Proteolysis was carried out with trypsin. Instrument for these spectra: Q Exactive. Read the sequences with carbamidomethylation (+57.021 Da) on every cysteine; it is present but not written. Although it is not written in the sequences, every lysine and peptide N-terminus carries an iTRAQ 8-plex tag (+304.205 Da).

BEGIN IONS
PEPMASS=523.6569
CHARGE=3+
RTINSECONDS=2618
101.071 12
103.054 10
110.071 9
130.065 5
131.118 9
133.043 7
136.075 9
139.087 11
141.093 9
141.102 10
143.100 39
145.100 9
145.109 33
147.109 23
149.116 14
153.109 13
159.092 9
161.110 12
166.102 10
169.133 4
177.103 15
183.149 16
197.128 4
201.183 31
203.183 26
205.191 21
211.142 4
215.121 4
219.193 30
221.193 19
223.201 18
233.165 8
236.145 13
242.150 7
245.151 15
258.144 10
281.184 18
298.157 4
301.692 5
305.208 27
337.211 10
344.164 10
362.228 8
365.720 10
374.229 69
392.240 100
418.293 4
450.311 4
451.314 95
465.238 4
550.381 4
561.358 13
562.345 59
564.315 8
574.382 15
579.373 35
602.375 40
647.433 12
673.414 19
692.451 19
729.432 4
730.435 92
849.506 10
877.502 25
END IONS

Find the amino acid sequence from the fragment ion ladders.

The 3+ precursor at m/z 523.6569 corresponds to a neutral mass of 1567.949 Da.

For the y series, read from the C-terminus and start from water plus a proton (19.018):
y1 451.314: +432.296 = K(+304.21)
y2 579.373: +128.059 = Q
y3 692.451: +113.078 = L/I
Step from the final y ion to the whole peptide (MH+): 876.51 = an unread stretch

b series, N-terminal residue first, counted from a proton (1.007):
b1 392.240: +391.233 = S with the terminal +304.21
b3 602.375: +210.135 = a gap that may be L/I + P (this step gives no order)
b4 673.414: +71.039 = A
b5 730.435: +57.021 = G
b6 877.502: +147.067 = F
Interval from the last b ion to the full peptide (MH+ less H2O): 673.44 = an unread stretch

Reading, N- to C-terminus: S[210.135]AGFLQK (unresolved stretches are given as masses). L stands for leucine or isoleucine, which have the same mass.

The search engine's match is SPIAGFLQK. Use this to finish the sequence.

Gap 210.135 -> PI (210.137)
Whole peptide: calculated 1567.955 Da, measured 1567.949.

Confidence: confident
Annotation: 101.071 Imm-Q, 183.149 internal PI-CO, 211.142 internal PI, 242.150 internal LQ, 305.208 intact tag, 392.240 b1, 451.314 y1, 561.358 y2-H2O, 562.345 y2-NH3, 574.382 a3, 579.373 y2, 602.375 b3, 673.414 b4, 692.451 y3, 730.435 b5, 849.506 a6, 877.502 b6